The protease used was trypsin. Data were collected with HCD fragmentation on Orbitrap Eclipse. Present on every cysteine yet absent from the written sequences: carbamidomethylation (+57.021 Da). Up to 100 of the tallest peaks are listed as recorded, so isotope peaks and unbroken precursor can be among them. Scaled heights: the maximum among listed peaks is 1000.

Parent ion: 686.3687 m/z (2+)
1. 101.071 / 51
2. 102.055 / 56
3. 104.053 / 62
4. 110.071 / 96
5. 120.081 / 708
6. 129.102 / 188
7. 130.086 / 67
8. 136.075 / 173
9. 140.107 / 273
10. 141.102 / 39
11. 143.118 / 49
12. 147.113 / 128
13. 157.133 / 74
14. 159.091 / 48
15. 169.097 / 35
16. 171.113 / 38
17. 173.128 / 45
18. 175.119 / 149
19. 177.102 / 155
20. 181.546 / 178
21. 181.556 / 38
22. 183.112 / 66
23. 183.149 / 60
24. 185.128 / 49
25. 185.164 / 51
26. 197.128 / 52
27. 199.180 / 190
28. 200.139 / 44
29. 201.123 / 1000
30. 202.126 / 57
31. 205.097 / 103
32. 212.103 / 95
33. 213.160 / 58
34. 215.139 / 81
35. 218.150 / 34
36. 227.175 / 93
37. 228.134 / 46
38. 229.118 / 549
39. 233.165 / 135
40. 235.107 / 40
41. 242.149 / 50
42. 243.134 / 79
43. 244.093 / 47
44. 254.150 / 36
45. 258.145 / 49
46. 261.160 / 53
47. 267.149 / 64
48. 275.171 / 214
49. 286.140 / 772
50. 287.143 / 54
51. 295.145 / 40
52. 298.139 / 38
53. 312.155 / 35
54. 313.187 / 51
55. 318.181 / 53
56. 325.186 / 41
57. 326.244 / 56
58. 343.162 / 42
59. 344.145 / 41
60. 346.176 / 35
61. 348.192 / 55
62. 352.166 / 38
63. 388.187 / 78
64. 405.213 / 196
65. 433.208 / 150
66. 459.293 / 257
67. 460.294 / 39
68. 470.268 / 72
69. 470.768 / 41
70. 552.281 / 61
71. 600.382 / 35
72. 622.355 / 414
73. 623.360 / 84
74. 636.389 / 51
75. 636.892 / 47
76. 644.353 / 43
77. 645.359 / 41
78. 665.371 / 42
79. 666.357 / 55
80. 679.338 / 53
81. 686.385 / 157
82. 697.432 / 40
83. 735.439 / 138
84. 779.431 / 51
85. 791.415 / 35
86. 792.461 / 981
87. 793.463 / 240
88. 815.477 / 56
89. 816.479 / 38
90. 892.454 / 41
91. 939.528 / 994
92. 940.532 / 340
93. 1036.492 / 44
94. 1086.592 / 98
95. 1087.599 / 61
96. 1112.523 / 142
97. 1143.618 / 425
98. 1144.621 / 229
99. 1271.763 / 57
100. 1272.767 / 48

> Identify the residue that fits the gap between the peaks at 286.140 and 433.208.
The distance between the peaks is 147.068, which fits the residue mass of phenylalanine (F), 147.068.

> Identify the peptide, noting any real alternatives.
DLGFFGIYK(prop)GAK
How sure: 0.90

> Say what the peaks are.
mz,ion
147.113,y1+
218.150,y2+
275.171,y3+
459.293,y4+
622.355,y5+
735.439,y6+
792.461,y7+
939.528,y8+
470.268,y8++
1086.592,y9+
1143.618,y10+
229.118,b2+
286.140,b3+
433.208,b4+
129.102,y1-H2O+
130.086,y1-NH3+
200.139,y2-H2O+
201.123,a2+
258.145,a3+
405.213,a4+
143.118,internal-LG-CO
171.113,internal-LG
177.102,internal-GF-CO
205.097,internal-GF
242.149,internal-K(prop)G
267.149,internal-FF-CO
295.145,internal-FF
313.187,internal-K(prop)GA
318.181,internal-LGF
348.192,internal-YK(prop)
352.166,internal-GFF
120.081,imm F
136.075,imm Y
202.126,a2+ M+1
287.143,b3+ M+1
460.294,y4+ M+1
470.768,y8++ M+1
623.360,y5+ M+1
793.463,y7+ M+1
940.532,y8+ M+1
1087.599,y9+ M+1
1144.621,y10+ M+1